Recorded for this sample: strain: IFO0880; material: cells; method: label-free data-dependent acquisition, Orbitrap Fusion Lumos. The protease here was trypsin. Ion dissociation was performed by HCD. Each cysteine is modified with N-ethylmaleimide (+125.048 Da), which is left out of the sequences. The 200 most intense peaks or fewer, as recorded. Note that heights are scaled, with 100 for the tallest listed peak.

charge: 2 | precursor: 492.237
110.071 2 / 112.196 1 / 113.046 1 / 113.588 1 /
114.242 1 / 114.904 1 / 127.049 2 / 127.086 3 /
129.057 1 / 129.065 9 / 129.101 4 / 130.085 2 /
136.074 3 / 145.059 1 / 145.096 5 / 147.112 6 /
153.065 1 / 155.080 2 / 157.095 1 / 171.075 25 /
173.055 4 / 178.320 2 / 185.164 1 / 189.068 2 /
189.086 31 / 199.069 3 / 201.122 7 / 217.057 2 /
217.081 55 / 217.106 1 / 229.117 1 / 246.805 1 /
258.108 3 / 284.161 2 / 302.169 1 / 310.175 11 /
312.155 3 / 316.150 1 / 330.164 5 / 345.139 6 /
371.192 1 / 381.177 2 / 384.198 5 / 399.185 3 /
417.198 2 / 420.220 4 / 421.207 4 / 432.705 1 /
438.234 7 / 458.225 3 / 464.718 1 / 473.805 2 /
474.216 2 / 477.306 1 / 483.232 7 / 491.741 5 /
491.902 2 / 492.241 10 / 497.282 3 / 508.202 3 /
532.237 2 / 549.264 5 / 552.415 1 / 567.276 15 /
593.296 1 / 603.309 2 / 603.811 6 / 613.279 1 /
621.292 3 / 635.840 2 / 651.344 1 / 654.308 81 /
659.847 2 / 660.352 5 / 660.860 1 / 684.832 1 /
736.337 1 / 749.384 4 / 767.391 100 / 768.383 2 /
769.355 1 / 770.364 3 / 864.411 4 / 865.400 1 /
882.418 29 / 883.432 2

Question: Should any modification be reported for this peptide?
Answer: None to report.

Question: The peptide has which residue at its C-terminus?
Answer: K, lysine.

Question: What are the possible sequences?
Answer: TDLSEQYK
Est. probability: 99%

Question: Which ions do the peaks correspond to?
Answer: y1-H2O at 129.101; y1-NH3 at 130.085; imm. Y at 136.074; y1 at 147.112; a2 at 189.086; b2-H2O at 199.069; LS internal at 201.122; b2 at 217.081; DL internal at 229.117; EQ internal at 258.108; a3 at 302.169; y2 at 310.175; b3-H2O at 312.155; DLS internal at 316.150; b3 at 330.164; SEQ internal at 345.139; y6^2+ at 384.198; b4-H2O at 399.185; b4 at 417.198; y3-H2O at 420.220; y3-NH3 at 421.207; y7-H2O^2+ at 432.705; y3 at 438.234; LSEQ internal at 458.225; parent-H2O^2+ at 483.232; SEQY internal at 508.202; y4-H2O at 549.264; y4 at 567.276; y5 at 654.308; y6-H2O at 749.384; y6 at 767.391; y7-H2O at 864.411; y7 at 882.418